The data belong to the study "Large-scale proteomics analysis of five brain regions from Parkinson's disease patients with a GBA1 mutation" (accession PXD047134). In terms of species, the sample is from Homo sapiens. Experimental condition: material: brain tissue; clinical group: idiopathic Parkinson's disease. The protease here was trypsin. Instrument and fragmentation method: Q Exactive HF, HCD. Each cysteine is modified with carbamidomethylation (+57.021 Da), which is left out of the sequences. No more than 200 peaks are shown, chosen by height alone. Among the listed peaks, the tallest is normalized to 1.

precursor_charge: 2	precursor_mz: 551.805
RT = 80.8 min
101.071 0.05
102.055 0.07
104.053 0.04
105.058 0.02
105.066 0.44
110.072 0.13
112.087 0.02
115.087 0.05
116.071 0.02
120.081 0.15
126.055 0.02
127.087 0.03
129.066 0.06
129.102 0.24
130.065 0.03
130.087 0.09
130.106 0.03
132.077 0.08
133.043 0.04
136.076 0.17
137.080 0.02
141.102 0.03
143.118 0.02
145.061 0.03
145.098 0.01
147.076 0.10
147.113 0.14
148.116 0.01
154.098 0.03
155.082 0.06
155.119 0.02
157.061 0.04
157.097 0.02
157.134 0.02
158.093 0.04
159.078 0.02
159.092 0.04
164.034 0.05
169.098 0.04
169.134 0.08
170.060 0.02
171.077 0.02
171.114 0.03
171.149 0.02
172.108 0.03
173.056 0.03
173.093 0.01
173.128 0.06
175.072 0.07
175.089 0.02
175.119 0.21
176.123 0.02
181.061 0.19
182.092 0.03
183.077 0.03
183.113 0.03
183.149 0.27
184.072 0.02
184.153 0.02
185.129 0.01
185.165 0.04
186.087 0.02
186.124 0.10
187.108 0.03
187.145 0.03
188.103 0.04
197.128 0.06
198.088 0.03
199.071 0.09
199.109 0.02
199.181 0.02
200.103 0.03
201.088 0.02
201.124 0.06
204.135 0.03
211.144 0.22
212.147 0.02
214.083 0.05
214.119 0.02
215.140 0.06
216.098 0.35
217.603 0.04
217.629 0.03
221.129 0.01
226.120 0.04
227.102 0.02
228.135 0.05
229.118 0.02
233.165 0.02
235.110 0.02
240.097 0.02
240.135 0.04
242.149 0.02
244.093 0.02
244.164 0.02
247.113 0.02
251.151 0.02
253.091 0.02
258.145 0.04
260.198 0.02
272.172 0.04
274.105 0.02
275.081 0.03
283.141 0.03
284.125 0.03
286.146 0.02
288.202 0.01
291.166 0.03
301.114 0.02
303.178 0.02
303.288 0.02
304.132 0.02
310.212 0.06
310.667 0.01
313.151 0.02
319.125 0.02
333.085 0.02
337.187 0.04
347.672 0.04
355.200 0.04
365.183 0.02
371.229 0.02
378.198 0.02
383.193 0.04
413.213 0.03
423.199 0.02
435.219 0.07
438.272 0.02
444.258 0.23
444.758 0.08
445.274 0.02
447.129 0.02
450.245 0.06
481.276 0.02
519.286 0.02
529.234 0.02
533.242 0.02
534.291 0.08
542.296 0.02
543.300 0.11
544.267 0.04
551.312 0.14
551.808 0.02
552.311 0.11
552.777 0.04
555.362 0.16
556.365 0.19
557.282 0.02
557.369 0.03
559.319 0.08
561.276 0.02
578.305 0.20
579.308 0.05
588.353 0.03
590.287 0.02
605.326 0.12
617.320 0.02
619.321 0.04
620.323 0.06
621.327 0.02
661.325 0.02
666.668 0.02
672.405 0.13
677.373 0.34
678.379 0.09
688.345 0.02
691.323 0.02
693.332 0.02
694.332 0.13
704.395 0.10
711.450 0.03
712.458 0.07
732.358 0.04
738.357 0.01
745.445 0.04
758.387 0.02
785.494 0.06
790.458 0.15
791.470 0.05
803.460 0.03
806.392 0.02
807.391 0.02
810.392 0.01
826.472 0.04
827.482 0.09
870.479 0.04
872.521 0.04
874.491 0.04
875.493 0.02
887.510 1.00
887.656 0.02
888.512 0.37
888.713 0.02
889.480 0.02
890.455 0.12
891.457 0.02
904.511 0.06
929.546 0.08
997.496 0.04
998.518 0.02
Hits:
* SQPLVQFQR - 0.99
Modifications: none; Formula: C49H79N15O14; Monoisotopic mass: 1101.5931 Da; Share of listed intensity explained: 32%; Bonds covered: 7 of 8; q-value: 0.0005; Protein match: Protein FAM171A2 (FAM171A2, A8MVW0); Protein positions: 150-158; Species: Homo sapiens; Observed mass: 1101.595 Da
Explained peaks:
101.071 → imm Q
112.087 → imm R-17
120.081 → imm F
158.093 → y_1-17
175.119 → y_1
176.123 → y_1 13C
188.103 → a_2
198.088 → b_2-18
199.071 → b_2-17
216.098 → b_2
303.178 → y_2
310.212 → internal PLV
313.151 → b_3
438.272 → internal QPLV
444.258 → y_7^2+
444.758 → y_7^2+ 13C
450.245 → y_3
561.276 → y_4-17
578.305 → y_4
579.308 → y_4 13C
677.373 → y_5
678.379 → y_5 13C
790.458 → y_6
870.479 → y_7-17
887.510 → y_7
888.512 → y_7 13C